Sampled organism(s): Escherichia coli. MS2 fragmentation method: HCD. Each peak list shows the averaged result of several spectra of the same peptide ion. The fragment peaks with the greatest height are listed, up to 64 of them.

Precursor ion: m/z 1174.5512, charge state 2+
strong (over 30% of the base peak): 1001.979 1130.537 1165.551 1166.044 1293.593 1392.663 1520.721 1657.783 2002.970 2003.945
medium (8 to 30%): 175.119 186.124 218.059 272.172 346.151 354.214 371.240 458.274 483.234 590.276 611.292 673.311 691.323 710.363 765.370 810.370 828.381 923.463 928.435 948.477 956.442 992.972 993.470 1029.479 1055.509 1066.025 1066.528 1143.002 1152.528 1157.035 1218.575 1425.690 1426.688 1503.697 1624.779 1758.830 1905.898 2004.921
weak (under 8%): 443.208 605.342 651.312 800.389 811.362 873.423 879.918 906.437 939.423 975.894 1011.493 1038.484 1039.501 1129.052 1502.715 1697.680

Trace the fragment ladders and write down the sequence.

The precursor, m/z 1174.5512 with charge state 2+, has neutral mass 2347.088 Da.

y series, read from the C-terminus, starting from water plus a proton (19.018):
y1 175.119: +156.101 = R
y3 371.240: +196.121 = possibly P + V (order not shown)
y4 458.274: +87.034 = S
y5 605.342: +147.068 = F
y ion 765.370: +160.028 = possibly C + G (order not shown)
y ion 928.435: +163.065 = Y
y ion 1029.479: +101.044 = T
y ion 1130.537: +101.058 = T
y ion 1293.593: +163.056 = Y
y ion 1392.663: +99.070 = V
y ion 1520.721: +128.058 = Q
y ion 1657.783: +137.062 = H
y ion 1758.830: +101.047 = T
y ion 1905.898: +147.068 = F
Subtract the last y ion from the whole peptide (MH+): 442.20 = an open gap

b series (read from the N-terminus; start 1.007, a proton):
b2 218.059: +217.052 = possibly C + N (order not shown)
b3 346.151: +128.092 = K
b4 443.208: +97.057 = P
b5 590.276: +147.068 = F
b6 691.323: +101.047 = T
b7 828.381: +137.058 = H
b8 956.442: +128.061 = Q
b9 1055.509: +99.067 = V
b10 1218.575: +163.066 = Y

Putting the steps together: <gap 217.052>KPFTHQVYTTY<gap 160.028>FS<gap 196.121>R. This is not a full sequence.

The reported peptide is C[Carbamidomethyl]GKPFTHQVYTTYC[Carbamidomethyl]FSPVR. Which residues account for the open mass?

217.052 = C[Carbamidomethyl]G (calculated 217.052)
160.028 = C[Carbamidomethyl] (calculated 160.031)
196.121 = PV (calculated 196.121)
Whole peptide: calculated 2347.088 Da, measured 2347.088.

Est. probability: 99%
Marked peaks: 175.12 is y1 | 186.12 is GK internal | 218.06 is b2 | 346.15 is b3 | 354.21 is y3-NH3 | 371.24 is y3 | 443.21 is b4 | 458.27 is y4 | 483.23 is PFTH internal | 590.28 is b5 | 605.34 is y5 | 611.29 is PFTHQ internal | 651.31 is b11-H2O++ | 673.31 is b6-H2O | 691.32 is b6 | 710.36 is PFTHQV internal | 765.37 is y6 | 800.39 is a7 | 810.37 is b7-H2O | 811.36 is b7-NH3 | 828.38 is b7 | 879.92 is y14++ | 928.44 is y7 | 939.42 is b8-NH3 | 956.44 is b8 | 992.97 is y16-H2O++ | 993.47 is y16-NH3++ | 1001.98 is y16++ | 1029.48 is y8 | 1038.48 is b9-NH3 | 1039.50 is b9-NH3 M+1 | 1055.51 is b9 | 1066.03 is y17++ | 1066.53 is y17++ M+1 | 1130.54 is y9 | 1165.55 is precursor-H2O++ | 1166.04 is precursor-NH3++ | 1218.58 is b10 | 1293.59 is y10 | 1392.66 is y11 | 1502.72 is y12-H2O | 1503.70 is y12-NH3 | 1520.72 is y12 | 1657.78 is y13 | 1758.83 is y14 | 1905.90 is y15